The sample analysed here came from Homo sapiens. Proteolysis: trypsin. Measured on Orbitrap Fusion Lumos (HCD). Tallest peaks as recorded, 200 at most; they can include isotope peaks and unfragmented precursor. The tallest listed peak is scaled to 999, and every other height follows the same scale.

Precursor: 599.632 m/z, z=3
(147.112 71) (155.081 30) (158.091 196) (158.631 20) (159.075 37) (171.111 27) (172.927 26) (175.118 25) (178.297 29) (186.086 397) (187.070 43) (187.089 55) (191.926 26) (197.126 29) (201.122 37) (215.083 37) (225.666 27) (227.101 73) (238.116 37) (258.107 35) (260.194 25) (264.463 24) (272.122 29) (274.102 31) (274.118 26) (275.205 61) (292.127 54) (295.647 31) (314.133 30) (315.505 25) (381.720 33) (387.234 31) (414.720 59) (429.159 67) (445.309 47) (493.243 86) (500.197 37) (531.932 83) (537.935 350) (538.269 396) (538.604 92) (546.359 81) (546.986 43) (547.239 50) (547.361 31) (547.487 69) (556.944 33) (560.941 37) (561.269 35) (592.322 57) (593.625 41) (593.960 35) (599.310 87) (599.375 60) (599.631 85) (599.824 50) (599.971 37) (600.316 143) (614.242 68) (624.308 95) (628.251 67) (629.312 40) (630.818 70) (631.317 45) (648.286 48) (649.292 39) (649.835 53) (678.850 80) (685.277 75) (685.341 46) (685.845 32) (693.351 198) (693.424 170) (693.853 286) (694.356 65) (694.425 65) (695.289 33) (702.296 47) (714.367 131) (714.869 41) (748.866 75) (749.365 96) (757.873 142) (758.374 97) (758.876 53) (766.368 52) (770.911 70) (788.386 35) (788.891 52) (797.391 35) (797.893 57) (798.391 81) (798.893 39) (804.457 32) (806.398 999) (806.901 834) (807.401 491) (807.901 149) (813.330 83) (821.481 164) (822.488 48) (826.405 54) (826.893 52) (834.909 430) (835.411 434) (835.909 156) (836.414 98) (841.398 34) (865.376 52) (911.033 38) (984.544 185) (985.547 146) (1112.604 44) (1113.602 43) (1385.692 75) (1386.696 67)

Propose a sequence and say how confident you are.
[+57.0215]-AGPESDAQYQFTGIKK (probable)

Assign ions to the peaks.
147.11 [y1] | 155.08 [internal GP] | 158.09 [a2] | 159.08 [internal TG] | 171.11 [internal GI] | 186.09 [b2] | 187.07 [internal DA] | 187.09 [b2 M+1] | 227.10 [internal PE] | 274.10 [internal SDA] | 275.21 [y2] | 292.13 [internal QY] | 314.13 [internal PES] | 429.16 [internal PESD] | 445.31 [y4] | 500.20 [internal PESDA] | 537.94 [y14^3+] | 538.27 [y14^3+ M+1] | 538.60 [y14^3+ M+2] | 546.36 [y5] | 547.36 [y5 M+1] | 556.94 [y15^3+] | 592.32 [y10^2+] | 593.63 [p-H2O^3+] | 593.96 [p-H2O^3+ M+1] | 599.63 [p^3+] | 599.97 [p^3+ M+1] | 614.24 [b6] | 628.25 [internal PESDAQ] | 649.84 [y11^2+] | 685.28 [b7] | 693.35 [y12^2+] | 693.42 [y6] | 693.85 [y12^2+ M+1] | 694.36 [y12^2+ M+2] | 694.43 [y6 M+1] | 748.87 [y13-H2O^2+] | 749.37 [y13-NH3^2+] | 757.87 [y13^2+] | 758.37 [y13^2+ M+1] | 758.88 [y13^2+ M+2] | 797.39 [y14-H2O^2+] | 797.89 [y14-H2O^2+ M+1] | 798.39 [y14-H2O^2+ M+2] | 798.89 [y14-H2O^2+ M+3] | 804.46 [y7-NH3] | 806.40 [y14^2+] | 806.90 [y14^2+ M+1] | 807.40 [y14^2+ M+2] | 807.90 [y14^2+ M+3] | 813.33 [b8] | 821.48 [y7] | 822.49 [y7 M+1] | 834.91 [y15^2+] | 835.41 [y15^2+ M+1] | 835.91 [y15^2+ M+2] | 836.41 [y15^2+ M+3] | 984.54 [y8] | 985.55 [y8 M+1] | 1112.60 [y9] | 1113.60 [y9 M+1] | 1385.69 [y12] | 1386.70 [y12 M+1]